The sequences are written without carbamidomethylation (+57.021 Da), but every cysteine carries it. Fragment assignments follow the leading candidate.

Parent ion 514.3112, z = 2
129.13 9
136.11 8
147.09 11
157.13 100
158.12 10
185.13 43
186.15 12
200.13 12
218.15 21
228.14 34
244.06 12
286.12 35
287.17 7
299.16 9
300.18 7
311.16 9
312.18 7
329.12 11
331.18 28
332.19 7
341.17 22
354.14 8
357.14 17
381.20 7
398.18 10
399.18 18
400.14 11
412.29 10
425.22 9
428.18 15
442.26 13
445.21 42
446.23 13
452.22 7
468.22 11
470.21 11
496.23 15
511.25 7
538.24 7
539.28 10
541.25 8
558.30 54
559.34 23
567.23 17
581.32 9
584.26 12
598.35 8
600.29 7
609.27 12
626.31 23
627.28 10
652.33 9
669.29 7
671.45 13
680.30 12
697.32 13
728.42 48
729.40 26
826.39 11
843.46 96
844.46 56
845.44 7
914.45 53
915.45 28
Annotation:
ion	m/z
y1 +K	147.09
y2 +A	218.15
y3 +I	331.18
y4 +N	445.21
y5 +L	558.30
y6 +L	671.45
y7 +G	728.42
y8 +D	843.46
y9 +A	914.45
b2 +LA	185.13
b4 +DG	357.14
b5 +L	470.21
b7 +LN	697.32
y1-18	129.13
y2-18	200.13
y4-17	428.18
y5-17	541.25
y8-17	826.39
b5-18	452.22
b7-17	680.30
a2	157.13
a4	329.12
a5	442.26
a7	669.29
y4 13C	446.23
y5 13C	559.34
y7 13C	729.40
y8 13C	844.46
y9 13C	915.45
Putative IDs:
  LADGLLNIAK | 0.99
Mods: none
Error: +0.5 ppm
Explained intensity: 66%
Backbone bonds with an ion: 9 of 9
Observed mass: 1026.608 Da
Stretches of unproven order: none

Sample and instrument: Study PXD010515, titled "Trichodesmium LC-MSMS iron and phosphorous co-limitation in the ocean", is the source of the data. Sample from Trichodesmium erythraeum IMS101. The sample: strain: IMS101. Digestion: trypsin. The instrument in this experiment was Orbitrap Fusion. MS2 resolution: low (0.5 m/z tolerance).